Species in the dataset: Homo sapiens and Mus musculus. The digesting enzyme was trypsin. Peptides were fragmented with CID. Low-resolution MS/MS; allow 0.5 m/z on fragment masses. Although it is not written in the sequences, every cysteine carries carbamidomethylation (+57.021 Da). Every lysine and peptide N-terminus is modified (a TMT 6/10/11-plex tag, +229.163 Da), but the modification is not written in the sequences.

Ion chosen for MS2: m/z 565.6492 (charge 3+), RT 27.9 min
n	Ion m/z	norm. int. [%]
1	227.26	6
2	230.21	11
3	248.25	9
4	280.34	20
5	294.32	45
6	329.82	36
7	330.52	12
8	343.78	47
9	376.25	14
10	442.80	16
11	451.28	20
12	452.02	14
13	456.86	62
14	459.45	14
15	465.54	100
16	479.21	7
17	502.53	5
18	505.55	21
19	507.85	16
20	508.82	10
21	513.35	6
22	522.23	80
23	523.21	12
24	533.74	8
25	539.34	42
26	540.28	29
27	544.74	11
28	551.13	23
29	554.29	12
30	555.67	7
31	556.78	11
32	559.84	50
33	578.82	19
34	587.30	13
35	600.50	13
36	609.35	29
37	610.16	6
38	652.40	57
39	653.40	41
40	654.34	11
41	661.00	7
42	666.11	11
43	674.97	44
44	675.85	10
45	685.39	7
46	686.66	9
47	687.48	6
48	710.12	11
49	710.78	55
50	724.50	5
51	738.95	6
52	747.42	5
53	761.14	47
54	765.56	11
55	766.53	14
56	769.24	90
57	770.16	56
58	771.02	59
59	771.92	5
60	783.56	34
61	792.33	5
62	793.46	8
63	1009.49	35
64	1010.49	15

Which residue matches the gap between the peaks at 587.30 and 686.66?
The residue matching the gap of 99.36 is valine (V), residue mass 99.07.

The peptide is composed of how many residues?
Residues: 11.

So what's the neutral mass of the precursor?
The calculation (m/z − 1.00728) × 3 returns 1693.926 Da.

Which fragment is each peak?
{"294.32": "b1++", "343.78": "b2++", "456.86": "y8++ or b4++", "505.55": "y9++", "513.35": "b5-H2O++", "522.23": "b5++", "559.84": "precursor-H2O+++", "587.30": "b1+", "600.50": "b7-H2O++", "609.35": "b7++", "652.40": "y6+", "666.11": "b8-H2O++", "674.97": "b8++", "686.66": "b2+", "710.78": "b9++", "761.14": "b10++", "765.56": "b3-H2O+", "766.53": "b3-NH3+ or y7-NH3+", "783.56": "b3+ or y7+", "1009.49": "y9+", "1010.49": "y9+ iso1"}

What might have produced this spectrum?
  KVPEMSSMATR (0.99)

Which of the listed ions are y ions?
y6 and y9.

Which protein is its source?
Inositol hexakisphosphate and diphosphoinositol-pentakisphosphate kinase 2 (Ppip5k2, Q6ZQB6, Mus musculus), residues 1046 to 1056.